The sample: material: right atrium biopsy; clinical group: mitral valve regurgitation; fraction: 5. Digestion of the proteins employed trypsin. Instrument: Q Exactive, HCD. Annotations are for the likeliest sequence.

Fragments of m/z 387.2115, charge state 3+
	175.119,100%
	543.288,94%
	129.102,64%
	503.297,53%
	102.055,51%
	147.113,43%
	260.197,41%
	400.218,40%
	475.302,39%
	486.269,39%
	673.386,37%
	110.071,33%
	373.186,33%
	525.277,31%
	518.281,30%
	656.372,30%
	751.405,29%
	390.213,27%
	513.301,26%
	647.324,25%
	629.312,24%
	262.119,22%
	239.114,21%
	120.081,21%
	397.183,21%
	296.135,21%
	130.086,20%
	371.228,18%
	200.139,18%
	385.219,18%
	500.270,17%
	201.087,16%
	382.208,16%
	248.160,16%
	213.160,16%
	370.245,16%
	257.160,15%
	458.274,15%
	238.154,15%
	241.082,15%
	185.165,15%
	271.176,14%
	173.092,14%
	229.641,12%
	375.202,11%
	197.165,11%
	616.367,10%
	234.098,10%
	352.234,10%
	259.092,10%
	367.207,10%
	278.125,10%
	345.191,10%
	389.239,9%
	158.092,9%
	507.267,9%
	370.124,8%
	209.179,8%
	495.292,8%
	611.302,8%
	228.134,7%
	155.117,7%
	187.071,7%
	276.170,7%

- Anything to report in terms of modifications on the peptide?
  Modifications to report: none.

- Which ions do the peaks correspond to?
  147.113 [y1]; 260.197 [y2]; 389.239 [y3]; 518.281 [y4]; 647.324 [y5]; 200.139 [b2]; 271.176 [b3]; 400.218 [b4]; 513.301 [b5]; 129.102 [y1-H2O]; 130.086 [y1-NH3]; 371.228 [y3-H2O]; 500.270 [y4-H2O]; 629.312 [y5-H2O]; 382.208 [b4-H2O]; 495.292 [b5-H2O]; 102.055 [imm(E)]

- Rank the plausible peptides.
  KAAELEEELK - 0.99

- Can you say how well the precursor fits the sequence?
  Since the calculated m/z is 387.2117, the error works out to -0.5 ppm.

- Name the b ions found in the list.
  b2, b3, b4 and b5.

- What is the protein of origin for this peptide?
  Protein phosphatase 1 regulatory subunit 12C (PPP1R12C, Q9BZL4), residues 745 to 754.

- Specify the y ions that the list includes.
  y1, y2, y3, y4 and y5.